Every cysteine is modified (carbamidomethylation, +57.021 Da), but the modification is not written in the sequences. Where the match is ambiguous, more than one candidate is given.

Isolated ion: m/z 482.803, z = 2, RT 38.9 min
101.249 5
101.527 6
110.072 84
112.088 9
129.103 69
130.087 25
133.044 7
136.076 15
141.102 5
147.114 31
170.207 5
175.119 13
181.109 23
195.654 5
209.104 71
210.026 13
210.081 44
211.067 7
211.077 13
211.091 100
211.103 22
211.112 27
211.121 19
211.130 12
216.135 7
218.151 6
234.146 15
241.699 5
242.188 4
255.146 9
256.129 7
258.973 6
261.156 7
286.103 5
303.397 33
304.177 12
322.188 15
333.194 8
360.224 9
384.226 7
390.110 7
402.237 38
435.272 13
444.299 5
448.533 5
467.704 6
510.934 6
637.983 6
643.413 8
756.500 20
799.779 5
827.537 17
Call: HALLKPASK
Probability: 99%
Modifications: none
Molecular formula: C44H77N13O11
Organism: Drosophila melanogaster
Order taken from the database: P6-A7
Peak labels:
110.072: imm(H)
129.103: y1-H2O
130.087: y1-NH3
147.114: y1
181.109: a2
209.104: b2
216.135: y2-H2O
234.146: y2
242.188: internal LK
256.129: internal PAS
304.177: b3-H2O
322.188: b3
384.226: y4-H2O
402.237: y4
435.272: b4
643.413: y6
756.500: y7
827.537: y8

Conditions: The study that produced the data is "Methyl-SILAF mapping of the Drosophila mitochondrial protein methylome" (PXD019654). This sample is of Drosophila melanogaster origin. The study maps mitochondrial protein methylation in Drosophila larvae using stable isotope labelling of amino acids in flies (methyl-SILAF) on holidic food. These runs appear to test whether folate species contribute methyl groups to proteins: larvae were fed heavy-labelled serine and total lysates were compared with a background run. Proteins were cut into peptides with trypsin. Fragmentation by HCD.